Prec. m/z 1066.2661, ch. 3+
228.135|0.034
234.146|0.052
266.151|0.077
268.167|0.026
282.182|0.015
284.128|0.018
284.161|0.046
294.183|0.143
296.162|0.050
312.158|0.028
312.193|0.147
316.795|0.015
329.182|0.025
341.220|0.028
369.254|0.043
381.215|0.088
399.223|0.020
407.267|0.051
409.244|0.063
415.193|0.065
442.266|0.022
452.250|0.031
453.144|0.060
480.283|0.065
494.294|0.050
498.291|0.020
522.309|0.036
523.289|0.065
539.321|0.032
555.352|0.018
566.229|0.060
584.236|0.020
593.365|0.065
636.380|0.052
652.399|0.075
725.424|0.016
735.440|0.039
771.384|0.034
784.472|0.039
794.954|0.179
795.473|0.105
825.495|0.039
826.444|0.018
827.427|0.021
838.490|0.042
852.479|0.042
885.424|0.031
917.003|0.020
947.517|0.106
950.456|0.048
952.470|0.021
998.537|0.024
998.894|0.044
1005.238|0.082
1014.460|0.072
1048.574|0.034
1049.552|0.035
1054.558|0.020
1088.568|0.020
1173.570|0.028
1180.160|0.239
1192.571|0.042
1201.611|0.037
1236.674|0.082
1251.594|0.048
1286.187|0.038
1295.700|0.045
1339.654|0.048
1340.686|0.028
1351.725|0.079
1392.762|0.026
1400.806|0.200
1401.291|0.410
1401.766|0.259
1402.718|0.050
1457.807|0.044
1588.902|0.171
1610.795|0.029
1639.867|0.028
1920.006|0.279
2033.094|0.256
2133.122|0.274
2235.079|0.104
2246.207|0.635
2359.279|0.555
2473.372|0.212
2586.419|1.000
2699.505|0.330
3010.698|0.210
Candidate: VSPITINLINVLSEN(deam)GRLTLTPDVIAAFSK (prob. 99%)
Chemical formula: C144H242N36O45; Share of listed intensity explained: 61%; Bonds covered: 20 of 29; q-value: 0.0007; Residues the ladder does not order: V1-S2, I4-T5, N10-V11, G16-L20, P22-D23, S29-K30
Fragment annotation: internal IN 228.135 | y2 234.146 | b3-H2O 266.151 | b3 284.161 | internal PIT-H2O 294.183 | internal PDV 312.158 | internal PIT 312.193 | internal TIN 329.182 | internal INL 341.220 | y3 381.215 | internal SPIT 399.223 | internal ITIN 442.266 | y4 452.250 | b5-H2O 480.283 | b5 498.291 | y5 523.289 | internal PITIN 539.321 | b6-H2O 593.365 | y6 636.380 | b7 725.424 | y7 735.440 | y15^2+ 794.954 | b8 838.490 | y16^2+ 852.479 | y17^2+ 917.003 | y9 947.517 | y10 1048.574 | y22^2+ 1180.160 | y23^2+ 1236.674 | y15 1588.902 | y18 1920.006 | y19 2033.094 | y21 2246.207 | y22 2359.279 | y24 2586.419 | y25 2699.505 | y28 3010.698

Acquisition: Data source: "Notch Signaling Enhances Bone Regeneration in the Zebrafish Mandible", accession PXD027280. Taxonomy: Danio rerio. Experimental condition: material: regenerating mandible tissue. Protein digestion was performed with trypsin. Recorded on Q Exactive HF. Charge deconvolution was applied to those fragments whose charge was readable.